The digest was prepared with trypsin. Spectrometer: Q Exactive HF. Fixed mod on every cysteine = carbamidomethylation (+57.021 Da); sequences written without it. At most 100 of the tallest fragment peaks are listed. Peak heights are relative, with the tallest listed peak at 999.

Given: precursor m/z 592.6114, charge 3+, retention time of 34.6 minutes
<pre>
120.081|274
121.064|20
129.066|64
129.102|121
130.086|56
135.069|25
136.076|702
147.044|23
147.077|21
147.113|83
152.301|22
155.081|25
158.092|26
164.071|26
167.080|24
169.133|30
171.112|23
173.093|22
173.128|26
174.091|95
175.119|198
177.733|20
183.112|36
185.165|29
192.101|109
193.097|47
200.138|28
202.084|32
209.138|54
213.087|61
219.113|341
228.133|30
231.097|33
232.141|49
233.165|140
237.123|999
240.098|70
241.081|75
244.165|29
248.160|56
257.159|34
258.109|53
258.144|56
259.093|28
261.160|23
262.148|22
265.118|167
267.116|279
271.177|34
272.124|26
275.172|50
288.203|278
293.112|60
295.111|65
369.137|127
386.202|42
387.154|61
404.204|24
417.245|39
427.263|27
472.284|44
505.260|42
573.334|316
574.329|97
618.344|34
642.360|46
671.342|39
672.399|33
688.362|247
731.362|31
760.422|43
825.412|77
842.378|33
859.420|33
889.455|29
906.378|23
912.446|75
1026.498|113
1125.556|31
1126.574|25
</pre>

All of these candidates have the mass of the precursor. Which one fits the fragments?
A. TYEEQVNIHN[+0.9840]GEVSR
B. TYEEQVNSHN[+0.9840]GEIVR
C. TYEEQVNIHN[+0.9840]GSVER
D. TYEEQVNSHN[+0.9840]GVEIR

Which one? D, TYEEQVNSHN[+0.9840]GVEIR.

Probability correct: 98%
Fragment annotation: 136.076 (immonium Y), 158.092 (y1-NH3), 175.119 (y1), 200.138 (int. QV-CO), 228.133 (int. QV), 231.097 (int. EE-CO), 237.123 (a2), 240.098 (int. EQ-H2O), 241.081 (int. EE-H2O), 258.109 (int. EQ), 259.093 (int. EE), 265.118 (b2), 271.177 (y2-NH3), 272.124 (int. N[+0.9840]GV), 288.203 (y2), 293.112 (int. YE), 404.204 (y7-H2O²⁺), 417.245 (y3), 573.334 (y5), 688.362 (y6), 825.412 (y7), 912.446 (y8), 1026.498 (y9), 1125.556 (y10)